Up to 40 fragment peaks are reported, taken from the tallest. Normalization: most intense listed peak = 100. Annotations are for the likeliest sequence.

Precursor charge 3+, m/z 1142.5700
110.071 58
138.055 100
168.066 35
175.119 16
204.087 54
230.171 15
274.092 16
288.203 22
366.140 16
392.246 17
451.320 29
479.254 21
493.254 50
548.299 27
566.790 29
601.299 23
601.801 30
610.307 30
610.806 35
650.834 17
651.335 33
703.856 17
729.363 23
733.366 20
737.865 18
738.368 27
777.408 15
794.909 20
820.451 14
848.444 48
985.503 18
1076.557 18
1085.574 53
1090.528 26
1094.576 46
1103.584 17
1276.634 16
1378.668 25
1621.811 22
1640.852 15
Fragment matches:
110.071: imm H
175.119: y1
493.254: b7++
566.790: b8++
601.299: b9-H2O++
601.801: b9-H2O++ isotope
610.307: b9++
610.806: b9++ isotope
650.834: b10-H2O++
733.366: y6
737.865: b12-H2O++
738.368: b12-H2O++ isotope
777.408: b5
794.909: b13-NH3++
820.451: a6
848.444: b6
985.503: b7
1090.528: y10
1276.634: y12
Leading candidate: [+304.2071]-TEQGGAHFSVSSLAEGSVTSVGSVNPAENFR
Chance of being right: 90%
PTMs: a TMTpro tag on the N-terminus
Molecular formula: C140[13C]7H230N40[15N]2O52
Theoretical neutral mass: 3424.6820 Da
Error: +1.8 ppm
Explained intensity: 45%
Backbone bonds with an ion: 9 of 30
Measured neutral mass: 3424.688 Da

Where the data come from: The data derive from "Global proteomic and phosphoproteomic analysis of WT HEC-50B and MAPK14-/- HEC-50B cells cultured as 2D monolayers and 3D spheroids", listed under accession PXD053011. The specimen is from Homo sapiens. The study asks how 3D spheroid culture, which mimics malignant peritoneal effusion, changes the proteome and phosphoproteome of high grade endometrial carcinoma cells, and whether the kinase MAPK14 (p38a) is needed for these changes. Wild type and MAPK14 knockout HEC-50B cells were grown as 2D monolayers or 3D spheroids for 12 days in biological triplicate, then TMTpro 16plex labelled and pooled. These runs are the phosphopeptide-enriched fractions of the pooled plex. Conditions of this sample: strain: HEC-50B; material: cells; time: 12 days culture; extract: phosphopeptides (Fe-NTA enrichment); mixed conditions: wild type and MAPK14 knockout, 2D monolayer and 3D spheroid; fraction: 2. Protease: trypsin. MS/MS on Orbitrap Exploris 480, fragmentation by HCD.